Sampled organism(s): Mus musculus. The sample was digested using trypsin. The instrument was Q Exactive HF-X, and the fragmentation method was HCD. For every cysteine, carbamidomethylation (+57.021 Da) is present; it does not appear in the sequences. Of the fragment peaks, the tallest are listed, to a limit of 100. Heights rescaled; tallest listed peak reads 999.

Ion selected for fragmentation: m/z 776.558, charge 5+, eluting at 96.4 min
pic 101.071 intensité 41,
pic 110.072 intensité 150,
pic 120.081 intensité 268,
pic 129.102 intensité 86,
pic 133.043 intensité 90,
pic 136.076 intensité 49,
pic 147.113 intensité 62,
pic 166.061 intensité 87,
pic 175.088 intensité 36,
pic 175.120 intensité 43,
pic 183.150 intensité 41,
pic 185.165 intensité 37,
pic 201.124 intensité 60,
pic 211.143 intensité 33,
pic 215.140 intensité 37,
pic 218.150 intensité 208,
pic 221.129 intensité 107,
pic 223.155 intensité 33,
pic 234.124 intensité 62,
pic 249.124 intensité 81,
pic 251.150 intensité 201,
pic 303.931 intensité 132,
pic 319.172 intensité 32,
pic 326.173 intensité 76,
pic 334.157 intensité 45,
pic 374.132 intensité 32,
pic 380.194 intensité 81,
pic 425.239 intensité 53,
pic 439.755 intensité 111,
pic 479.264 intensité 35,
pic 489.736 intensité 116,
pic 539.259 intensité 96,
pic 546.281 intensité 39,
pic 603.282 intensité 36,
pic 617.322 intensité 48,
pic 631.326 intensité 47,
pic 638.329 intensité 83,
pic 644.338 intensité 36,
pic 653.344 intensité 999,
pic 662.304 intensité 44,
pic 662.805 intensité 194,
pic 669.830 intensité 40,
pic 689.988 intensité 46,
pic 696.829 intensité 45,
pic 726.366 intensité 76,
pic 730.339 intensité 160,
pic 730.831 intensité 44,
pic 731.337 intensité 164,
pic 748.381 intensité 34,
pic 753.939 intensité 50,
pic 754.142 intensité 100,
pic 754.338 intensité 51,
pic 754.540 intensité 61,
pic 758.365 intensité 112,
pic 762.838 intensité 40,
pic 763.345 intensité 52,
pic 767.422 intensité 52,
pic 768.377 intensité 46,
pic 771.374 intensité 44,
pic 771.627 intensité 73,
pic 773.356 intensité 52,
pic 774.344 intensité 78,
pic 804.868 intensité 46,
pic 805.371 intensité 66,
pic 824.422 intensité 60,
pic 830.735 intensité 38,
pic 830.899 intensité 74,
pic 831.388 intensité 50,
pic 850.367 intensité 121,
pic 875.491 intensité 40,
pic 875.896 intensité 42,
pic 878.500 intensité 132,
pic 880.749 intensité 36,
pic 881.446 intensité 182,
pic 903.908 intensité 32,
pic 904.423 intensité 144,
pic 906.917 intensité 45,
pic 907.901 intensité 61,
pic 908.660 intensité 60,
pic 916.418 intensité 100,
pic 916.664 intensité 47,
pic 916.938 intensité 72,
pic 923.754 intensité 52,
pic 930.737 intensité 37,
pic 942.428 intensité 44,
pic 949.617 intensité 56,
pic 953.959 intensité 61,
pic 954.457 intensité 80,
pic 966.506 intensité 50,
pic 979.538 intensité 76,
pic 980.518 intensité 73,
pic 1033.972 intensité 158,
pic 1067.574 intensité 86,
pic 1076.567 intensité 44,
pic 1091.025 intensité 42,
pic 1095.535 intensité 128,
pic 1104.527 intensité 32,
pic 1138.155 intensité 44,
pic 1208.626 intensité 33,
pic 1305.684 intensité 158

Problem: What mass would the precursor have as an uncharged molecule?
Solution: It is 3877.754 Da, since (m/z − 1.00728) × 5 gives that value.

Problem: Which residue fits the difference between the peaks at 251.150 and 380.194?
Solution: They sit 129.044 apart, and that matches glutamate (E) (residue mass 129.043).

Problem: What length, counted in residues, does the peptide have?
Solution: The peptide is 34 residues long.

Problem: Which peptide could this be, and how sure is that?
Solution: IHEVSTSSHIDADCFICVFLSHGEGNHVYAYDAK, probability 99%

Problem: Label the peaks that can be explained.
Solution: [(110.072, "imm H"), (120.081, "imm F"), (129.102, "y1-H2O"), (133.043, "imm C(cam)"), (136.076, "imm Y"), (147.113, "y1"), (201.124, "y2-NH3"), (218.150, "y2"), (223.155, "a2"), (251.150, "b2"), (380.194, "b3"), (479.264, "b4"), (489.736, "b9²⁺"), (546.281, "b10²⁺"), (603.282, "y16³⁺"), (662.304, "y12²⁺"), (696.829, "b13²⁺"), (730.339, "y6"), (730.831, "y13²⁺"), (753.939, "y33⁵⁺"), (754.142, "y33⁵⁺+i"), (754.338, "y33⁵⁺+2i"), (754.540, "y33⁵⁺+3i"), (774.344, "y14²⁺"), (830.899, "y15²⁺"), (850.367, "b15²⁺"), (904.423, "y16²⁺"), (906.917, "b16²⁺"), (953.959, "y17²⁺"), (954.457, "y17²⁺+i"), (1033.972, "y18²⁺")]
Another precursor seems to contribute: TFPLDVGSVVGYSGR, charge 2, m/z 777.40; its peaks: y1 175.120, b2 249.124, y3 319.172, y5 539.259, y6 638.329, y8 824.422, y9 881.446, y10 980.518, y12 1208.626, y13 1305.684